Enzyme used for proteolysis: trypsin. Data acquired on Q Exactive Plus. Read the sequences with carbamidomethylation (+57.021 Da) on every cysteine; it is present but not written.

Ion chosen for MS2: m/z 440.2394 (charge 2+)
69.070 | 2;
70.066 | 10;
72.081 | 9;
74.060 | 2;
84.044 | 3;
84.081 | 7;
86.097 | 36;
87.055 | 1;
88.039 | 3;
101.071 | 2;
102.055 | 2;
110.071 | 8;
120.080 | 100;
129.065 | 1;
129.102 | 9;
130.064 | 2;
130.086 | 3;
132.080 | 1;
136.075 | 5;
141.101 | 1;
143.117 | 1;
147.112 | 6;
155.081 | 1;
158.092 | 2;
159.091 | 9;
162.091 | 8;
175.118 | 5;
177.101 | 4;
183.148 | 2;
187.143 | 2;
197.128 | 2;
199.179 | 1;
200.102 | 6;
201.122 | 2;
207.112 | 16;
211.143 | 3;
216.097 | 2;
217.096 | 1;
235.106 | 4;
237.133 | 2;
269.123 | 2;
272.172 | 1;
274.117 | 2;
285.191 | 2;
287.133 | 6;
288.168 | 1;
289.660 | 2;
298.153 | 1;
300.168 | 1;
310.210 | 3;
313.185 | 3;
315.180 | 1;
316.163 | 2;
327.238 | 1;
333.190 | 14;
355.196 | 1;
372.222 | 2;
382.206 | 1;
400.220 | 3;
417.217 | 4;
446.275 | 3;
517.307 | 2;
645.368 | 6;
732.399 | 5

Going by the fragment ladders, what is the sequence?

Converting the precursor at m/z 440.2394 (2+) to neutral mass gives 878.464 Da.

y fragments, read from the C-terminus, starting with one water and one proton (19.018):
y1 147.112: +128.094 = K
y2 333.190: +186.078 = W
y3 446.275: +113.085 = L/I
y4 517.307: +71.032 = A
y(n) 645.368: +128.061 = a mass that would fit Q, or A + G
y(n) 732.399: +87.031 = S
Subtract the last y ion from the whole peptide (MH+): 147.07 = F

These singly charged ions give only part of the sequence: FS{128.061}ALWK. L is written for L/I.

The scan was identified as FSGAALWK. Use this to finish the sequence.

128.061 Da is GA, whose residues add up to 128.059.
The peptide's calculated mass is 878.465 Da.

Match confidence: confident, 99%
Fragment ions: [(84.081, "imm K-17"), (86.097, "imm L/I"), (101.071, "GA-28 internal"), (120.080, "imm F"), (129.065, "GA internal"), (129.102, "y1-18"), (130.086, "y1-17"), (147.112, "y1"), (159.091, "imm W"), (200.102, "GAA internal"), (207.112, "a2"), (216.097, "SGA internal"), (217.096, "b2-18"), (235.106, "b2"), (272.172, "LW-28 internal"), (274.117, "b3-18"), (287.133, "SGAA internal"), (300.168, "LW internal"), (313.185, "GAAL internal"), (315.180, "y2-18"), (316.163, "y2-17"), (333.190, "y2"), (446.275, "y3"), (517.307, "y4"), (645.368, "y6"), (732.399, "y7")]